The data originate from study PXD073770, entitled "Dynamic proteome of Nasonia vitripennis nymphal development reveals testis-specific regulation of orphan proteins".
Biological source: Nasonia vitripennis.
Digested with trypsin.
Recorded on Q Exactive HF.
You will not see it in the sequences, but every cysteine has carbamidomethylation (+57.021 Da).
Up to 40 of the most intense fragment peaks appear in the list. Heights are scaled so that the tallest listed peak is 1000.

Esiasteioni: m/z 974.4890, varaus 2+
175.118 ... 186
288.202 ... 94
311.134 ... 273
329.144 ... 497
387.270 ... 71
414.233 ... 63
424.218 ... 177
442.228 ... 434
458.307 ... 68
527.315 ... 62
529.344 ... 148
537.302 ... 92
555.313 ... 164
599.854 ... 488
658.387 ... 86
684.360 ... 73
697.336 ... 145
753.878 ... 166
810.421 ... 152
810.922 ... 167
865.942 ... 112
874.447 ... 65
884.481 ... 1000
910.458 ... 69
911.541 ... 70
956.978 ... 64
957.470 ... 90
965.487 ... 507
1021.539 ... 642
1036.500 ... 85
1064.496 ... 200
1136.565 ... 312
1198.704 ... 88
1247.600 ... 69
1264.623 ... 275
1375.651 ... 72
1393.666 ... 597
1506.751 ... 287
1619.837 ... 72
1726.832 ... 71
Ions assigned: 175.118 [y1+ +R] | 288.202 [y2+ +I] | 387.270 [y3+ +V] | 458.307 [y4+ +A] | 529.344 [y5+ +A] | 658.387 [y6+ +E] | 884.481 [y8+ +PE] | 1021.539 [y9+ +H] | 1136.565 [y10+ +D] | 1264.623 [y11+ +Q] | 1393.666 [y12+ +E] | 697.336 [y12++] | 1506.751 [y13+ +I] | 753.878 [y13++] | 1619.837 [y14+ +L] | 810.421 [y14++] | 874.447 [y15++ +Q] | 329.144 [b3+ +EAQ] | 442.228 [b4+ +L] | 555.313 [b5+ +I] | 684.360 [b6+ +E] | 1064.496 [b9+ +QDH] | 1247.600 [y11-NH3+] | 1375.651 [y12-H2O+] | 865.942 [y15-NH3++] | 311.134 [b3-H2O+] | 424.218 [b4-H2O+] | 537.302 [b5-H2O+] | 414.233 [a4+] | 527.315 [a5+] | 1036.500 [a9+] | 965.487 [prec-H2O++] | 810.922 [y14++ isotope]
Sequence: EAQLIEQDHPEEAAVIR
Confidence: 0.99
Modified residues: none
Calculated monoisotopic mass: 1946.9698 Da
Intensity explained: 89%
Cleavages seen: 14 of 16
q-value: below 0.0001
Observed mass: 1946.963 Da
Residues whose order the peaks leave open: E1-A2, P10-E11